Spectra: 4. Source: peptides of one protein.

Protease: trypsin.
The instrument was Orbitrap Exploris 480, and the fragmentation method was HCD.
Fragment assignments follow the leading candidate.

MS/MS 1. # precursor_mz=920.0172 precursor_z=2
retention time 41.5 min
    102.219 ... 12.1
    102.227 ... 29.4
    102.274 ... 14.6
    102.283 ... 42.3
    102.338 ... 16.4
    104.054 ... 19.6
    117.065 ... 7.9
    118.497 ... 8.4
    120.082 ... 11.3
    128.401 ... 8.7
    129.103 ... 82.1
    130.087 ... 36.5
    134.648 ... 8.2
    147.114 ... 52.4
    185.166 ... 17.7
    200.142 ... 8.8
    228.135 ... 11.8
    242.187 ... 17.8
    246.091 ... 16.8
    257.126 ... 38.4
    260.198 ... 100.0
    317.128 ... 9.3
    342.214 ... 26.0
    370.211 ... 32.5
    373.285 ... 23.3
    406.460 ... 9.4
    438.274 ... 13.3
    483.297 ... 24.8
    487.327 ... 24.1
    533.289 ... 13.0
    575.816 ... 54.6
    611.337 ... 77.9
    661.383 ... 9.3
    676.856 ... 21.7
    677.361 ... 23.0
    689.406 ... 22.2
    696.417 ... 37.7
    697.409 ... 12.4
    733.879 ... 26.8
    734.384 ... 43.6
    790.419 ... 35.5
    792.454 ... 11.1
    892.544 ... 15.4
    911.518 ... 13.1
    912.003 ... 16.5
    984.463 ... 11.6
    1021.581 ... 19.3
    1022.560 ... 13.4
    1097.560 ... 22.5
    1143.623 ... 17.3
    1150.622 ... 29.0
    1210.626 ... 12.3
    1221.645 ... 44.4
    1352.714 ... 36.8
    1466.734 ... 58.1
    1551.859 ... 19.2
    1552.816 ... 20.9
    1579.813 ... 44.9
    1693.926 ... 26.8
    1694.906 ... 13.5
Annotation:
imm. M	104.054
y(1)-H2O	129.103
y(1)-NH3	130.087
y(1)	147.114
int(NI-CO)	200.142
int(NI)	228.135
y(2)-H2O	242.187
int(MN)	246.091
b(3)	257.126
y(2)	260.198
int(AMN)	317.128
a(4)	342.214
b(4)	370.211
y(3)	373.285
b(5)	483.297
y(4)	487.327
b(11)++	575.816
b(12)++	611.337
b(13)++	676.856
b(13)++ iso1	677.361
y(6)	689.406
b(7)	696.417
b(14)++	733.879
b(14)++ iso1	734.384
b(15)++	790.419
b(9)	892.544
prec-NH3++	911.518
b(10)	1021.581
y(10)	1143.623
b(11)	1150.622
b(12)	1221.645
b(13)	1352.714
b(14)	1466.734
b(15)	1579.813
Candidate: AANILGRPVEEAMNILK [99%]

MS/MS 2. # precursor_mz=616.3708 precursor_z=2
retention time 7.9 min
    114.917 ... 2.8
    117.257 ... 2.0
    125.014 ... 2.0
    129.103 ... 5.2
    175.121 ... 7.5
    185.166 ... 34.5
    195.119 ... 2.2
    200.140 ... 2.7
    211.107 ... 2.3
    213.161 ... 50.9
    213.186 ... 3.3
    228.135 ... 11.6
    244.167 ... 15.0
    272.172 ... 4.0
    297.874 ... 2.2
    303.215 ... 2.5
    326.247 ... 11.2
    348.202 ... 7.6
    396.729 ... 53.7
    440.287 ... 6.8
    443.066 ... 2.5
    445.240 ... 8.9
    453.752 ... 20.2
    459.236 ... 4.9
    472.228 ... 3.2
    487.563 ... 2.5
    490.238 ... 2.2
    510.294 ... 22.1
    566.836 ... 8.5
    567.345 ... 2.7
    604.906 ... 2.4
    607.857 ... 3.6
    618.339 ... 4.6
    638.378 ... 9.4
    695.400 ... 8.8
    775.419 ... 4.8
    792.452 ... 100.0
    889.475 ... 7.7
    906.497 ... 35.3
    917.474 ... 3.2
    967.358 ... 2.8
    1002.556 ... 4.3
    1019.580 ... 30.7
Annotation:
y(1)	175.121
a(2)	185.166
int(IN-CO)	200.140
b(2)	213.161
int(IN)	228.135
y(2)	303.215
b(3)	326.247
y(6)++	348.202
y(7)++	396.729
b(4)	440.287
y(8)-NH3++	445.240
y(8)++	453.752
y(9)++	510.294
y(10)++	566.836
prec-NH3++	607.857
int(PGPTHK)	618.339
y(5)	638.378
y(6)	695.400
y(7)-NH3	775.419
y(8)-NH3	889.475
y(8)	906.497
y(9)-NH3	1002.556
y(9)	1019.580
Candidate: VIINPGPTHKR [99%]

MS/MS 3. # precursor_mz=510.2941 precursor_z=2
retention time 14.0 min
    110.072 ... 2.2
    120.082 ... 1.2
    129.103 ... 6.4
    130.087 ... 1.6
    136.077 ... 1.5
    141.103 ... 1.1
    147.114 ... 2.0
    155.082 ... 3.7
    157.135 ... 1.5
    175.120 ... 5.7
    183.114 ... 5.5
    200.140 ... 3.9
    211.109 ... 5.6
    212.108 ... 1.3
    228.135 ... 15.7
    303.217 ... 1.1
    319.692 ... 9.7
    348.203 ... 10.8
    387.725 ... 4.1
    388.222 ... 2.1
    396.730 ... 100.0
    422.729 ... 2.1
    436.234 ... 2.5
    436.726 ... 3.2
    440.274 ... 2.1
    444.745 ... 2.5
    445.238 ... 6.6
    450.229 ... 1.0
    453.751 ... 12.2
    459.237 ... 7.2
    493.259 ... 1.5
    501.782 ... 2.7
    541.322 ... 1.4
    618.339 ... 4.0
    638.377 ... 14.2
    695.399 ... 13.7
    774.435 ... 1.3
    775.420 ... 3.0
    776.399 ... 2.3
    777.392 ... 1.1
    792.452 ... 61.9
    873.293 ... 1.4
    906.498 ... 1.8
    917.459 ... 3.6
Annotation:
imm. H	110.072
int(PG)	155.082
y(1)	175.120
a(2)	200.140
b(2)-NH3	211.109
b(2)	228.135
y(2)	303.217
y(5)++	319.692
y(6)++	348.203
y(7)-H2O++	387.725
y(7)++	396.730
y(3)	440.274
y(8)-H2O++	444.745
y(8)-NH3++	445.238
y(8)++	453.751
prec-NH3++	501.782
y(4)	541.322
int(PGPTHK)	618.339
y(5)	638.377
y(6)	695.399
y(7)-H2O	774.435
y(7)-NH3	775.420
y(7)	792.452
y(8)	906.498
Candidate: INPGPTHKR [99%]

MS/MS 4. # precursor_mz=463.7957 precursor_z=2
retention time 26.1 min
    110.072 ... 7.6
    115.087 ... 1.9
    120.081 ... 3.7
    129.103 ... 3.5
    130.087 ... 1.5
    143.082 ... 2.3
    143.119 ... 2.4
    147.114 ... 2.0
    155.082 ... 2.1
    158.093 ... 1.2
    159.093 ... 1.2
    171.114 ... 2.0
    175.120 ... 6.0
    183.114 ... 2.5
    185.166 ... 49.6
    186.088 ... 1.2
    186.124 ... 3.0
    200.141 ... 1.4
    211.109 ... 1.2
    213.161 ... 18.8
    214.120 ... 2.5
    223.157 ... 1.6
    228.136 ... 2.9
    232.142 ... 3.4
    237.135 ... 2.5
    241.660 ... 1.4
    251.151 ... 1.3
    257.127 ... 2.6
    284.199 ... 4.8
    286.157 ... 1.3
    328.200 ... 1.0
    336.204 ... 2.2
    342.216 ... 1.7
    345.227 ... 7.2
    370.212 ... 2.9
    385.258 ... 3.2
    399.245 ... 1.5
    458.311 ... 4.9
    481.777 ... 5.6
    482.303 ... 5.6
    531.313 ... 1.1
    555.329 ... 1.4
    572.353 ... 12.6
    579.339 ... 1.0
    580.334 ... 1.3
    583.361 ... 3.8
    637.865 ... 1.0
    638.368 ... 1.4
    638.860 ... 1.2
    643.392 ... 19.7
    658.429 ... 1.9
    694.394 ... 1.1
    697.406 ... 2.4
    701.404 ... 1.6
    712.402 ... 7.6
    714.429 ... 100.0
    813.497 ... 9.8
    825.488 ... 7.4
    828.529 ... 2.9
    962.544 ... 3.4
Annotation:
int(AA-CO)	115.087
int(AA)	143.082
int(VA-CO)	143.119
y(1)-NH3	158.093
int(VA)	171.114
y(1)	175.120
a(2)	185.166
int(AN)	186.088
int(NI-CO)	200.141
b(2)	213.161
int(NI)	228.136
y(2)	232.142
int(AAN)	257.127
b(3)	284.199
y(3)-NH3	328.200
y(3)	345.227
int(AANI)	370.212
y(4)	458.311
y(5)-NH3	555.329
y(5)	572.353
y(6)	643.392
y(7)-NH3	697.406
y(7)	714.429
y(8)	813.497
Candidate: LVAANILGR [99%]

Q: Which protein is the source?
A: Large ribosomal subunit protein uL22 (rplV, A0A4P6HSR6, Solidesulfovibrio carbinolicus).

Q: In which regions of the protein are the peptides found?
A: LVAANILGR (19-27), AANILGRPVEEAMNILK (21-37), VIINPGPTHKR (74-84), INPGPTHKR (76-84).

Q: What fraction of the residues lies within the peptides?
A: Of 110 residues, they cover 30 (27%).